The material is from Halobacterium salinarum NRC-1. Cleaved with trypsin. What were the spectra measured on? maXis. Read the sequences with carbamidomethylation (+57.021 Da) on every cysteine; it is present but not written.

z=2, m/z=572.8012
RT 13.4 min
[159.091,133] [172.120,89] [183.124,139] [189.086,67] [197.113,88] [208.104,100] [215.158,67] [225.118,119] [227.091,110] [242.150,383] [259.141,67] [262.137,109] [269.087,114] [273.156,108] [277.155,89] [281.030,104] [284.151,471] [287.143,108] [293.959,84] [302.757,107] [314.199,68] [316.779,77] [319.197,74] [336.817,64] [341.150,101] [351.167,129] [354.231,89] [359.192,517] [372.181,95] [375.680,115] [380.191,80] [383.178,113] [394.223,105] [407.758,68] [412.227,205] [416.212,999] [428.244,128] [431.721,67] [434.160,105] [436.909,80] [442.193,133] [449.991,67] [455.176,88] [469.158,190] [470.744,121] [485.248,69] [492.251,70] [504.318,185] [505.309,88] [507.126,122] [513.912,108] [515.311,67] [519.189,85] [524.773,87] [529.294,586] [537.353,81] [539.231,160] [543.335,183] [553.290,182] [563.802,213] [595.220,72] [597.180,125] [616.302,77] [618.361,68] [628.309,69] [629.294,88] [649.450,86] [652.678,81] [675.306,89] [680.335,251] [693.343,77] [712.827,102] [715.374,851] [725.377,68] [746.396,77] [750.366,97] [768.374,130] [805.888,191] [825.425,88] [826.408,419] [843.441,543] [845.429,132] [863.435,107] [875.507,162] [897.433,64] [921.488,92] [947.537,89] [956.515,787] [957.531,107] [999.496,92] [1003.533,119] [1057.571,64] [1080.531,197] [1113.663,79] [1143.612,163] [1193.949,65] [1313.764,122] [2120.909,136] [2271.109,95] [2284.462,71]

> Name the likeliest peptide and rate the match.
STIQWIGPDK
Posterior probability: 99%

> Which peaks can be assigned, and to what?
416.212 y4, 715.374 y6, 956.515 y8, 529.294 y5, 843.441 y7, 359.192 y3, 826.408 y7-17, 563.802 p-18^2, 159.091 W immonium, 262.137 y2, 825.425 y7-18, 616.302 b5, 485.248 internal QWIG, 189.086 b2, 1057.571 y9

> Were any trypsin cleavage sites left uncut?
Missed cleavages: none.